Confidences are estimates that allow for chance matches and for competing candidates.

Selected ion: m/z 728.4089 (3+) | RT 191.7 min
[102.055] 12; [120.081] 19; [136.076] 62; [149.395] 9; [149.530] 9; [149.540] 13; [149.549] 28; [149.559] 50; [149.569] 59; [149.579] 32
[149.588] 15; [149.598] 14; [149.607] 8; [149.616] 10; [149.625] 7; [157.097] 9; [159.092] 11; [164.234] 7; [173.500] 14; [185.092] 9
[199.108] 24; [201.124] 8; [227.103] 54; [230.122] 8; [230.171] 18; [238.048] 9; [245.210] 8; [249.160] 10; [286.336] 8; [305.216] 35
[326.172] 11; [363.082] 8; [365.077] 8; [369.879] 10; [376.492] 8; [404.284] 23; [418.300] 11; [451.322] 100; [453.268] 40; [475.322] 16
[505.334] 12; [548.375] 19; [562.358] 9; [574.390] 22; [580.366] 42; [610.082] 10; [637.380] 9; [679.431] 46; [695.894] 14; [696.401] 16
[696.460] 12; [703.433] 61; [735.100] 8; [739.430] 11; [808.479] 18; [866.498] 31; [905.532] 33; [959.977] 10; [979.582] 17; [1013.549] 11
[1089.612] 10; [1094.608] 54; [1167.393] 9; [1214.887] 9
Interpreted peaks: y1 at 451.322; y2 at 580.366; y3 at 679.431; y4 at 808.479; y5 at 905.532; y5^2 at 453.268; y7 at 1089.612; b1 at 404.284; b2 at 475.322; b3 at 574.390; b4 at 703.433; b5 at 866.498; b6 at 979.582; b7 at 1094.608; y2-18 at 562.358; int. PS-28 at 157.097; int. PS at 185.092; int. PE-28 at 199.108; int. PE at 227.103; int. LDP at 326.172; Imm-E at 102.055; Imm-Y at 136.076; intact tag at 305.216
Possible identities:
1. [+304.2071]-VAVEYLDPSPEVQ[+0.9840]K[+304.2071]: 0.99
Modifications: a TMTpro tag on the N-terminus, deamidation on Q13 and a TMTpro tag on K14 | Mass error: +1.4 ppm | Matched intensity: 56% | Backbone bonds with an ion: 12 of 13 | Protein match: Mitotic checkpoint protein BUB3 (Bub3, Q9WVA3) | Location: 203-216 | Taxon: Mus musculus | Observed mass: 2182.205 Da

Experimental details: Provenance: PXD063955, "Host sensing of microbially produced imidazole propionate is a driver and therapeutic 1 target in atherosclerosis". The sample was obtained from Mus musculus. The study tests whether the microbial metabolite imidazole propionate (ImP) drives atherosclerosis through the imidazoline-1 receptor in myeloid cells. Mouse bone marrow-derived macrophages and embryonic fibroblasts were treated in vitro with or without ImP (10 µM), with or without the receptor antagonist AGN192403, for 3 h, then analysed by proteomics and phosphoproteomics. Enzymatic digestion was performed using trypsin. The peptide ions were fragmented by HCD; the mass spectrometer was Orbitrap Fusion.